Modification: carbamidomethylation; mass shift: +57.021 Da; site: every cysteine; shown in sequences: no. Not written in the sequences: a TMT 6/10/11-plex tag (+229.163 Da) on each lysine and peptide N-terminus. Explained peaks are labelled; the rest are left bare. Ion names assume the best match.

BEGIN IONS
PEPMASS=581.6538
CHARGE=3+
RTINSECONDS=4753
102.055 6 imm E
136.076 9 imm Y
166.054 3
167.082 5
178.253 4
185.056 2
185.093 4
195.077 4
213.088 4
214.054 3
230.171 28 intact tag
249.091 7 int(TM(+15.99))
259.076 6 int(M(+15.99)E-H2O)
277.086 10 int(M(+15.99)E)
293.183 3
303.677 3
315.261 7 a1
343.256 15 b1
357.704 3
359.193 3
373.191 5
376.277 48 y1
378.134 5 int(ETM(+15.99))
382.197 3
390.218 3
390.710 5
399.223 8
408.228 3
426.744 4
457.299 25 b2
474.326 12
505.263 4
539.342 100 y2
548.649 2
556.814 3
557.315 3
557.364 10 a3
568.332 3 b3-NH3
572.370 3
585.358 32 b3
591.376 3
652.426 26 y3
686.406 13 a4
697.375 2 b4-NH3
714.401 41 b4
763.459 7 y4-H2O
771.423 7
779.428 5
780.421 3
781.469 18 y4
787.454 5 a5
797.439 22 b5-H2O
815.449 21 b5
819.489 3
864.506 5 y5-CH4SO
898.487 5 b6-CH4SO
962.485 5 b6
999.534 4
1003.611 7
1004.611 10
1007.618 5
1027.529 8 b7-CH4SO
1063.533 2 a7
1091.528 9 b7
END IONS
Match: LNQETM(+15.99)ELYK
Est. probability: 99%
Modified residues: oxidation on M6; Molecular formula: C71[13C]8H129N15[15N]2O24S; Calculated monoisotopic mass: 1741.9326 Da; Error: +4.0 ppm; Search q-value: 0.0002; From protein: 60 kDa inner membrane insertion protein (Dhaf_4959, B8G0L5); Position in protein: 77-86; Neutral mass: 1741.940 Da; Order not shown by the fragments: none

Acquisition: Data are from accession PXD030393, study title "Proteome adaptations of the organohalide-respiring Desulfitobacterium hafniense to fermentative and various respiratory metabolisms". The sample was sourced from Desulfitobacterium hafniense DCB-2. The sample: strain: DCB-2; material: cells; extract: OFF-Gel peptide fraction; fraction: 02. Cleaved with trypsin. Instrument = Orbitrap Fusion Lumos; fragmentation = HCD.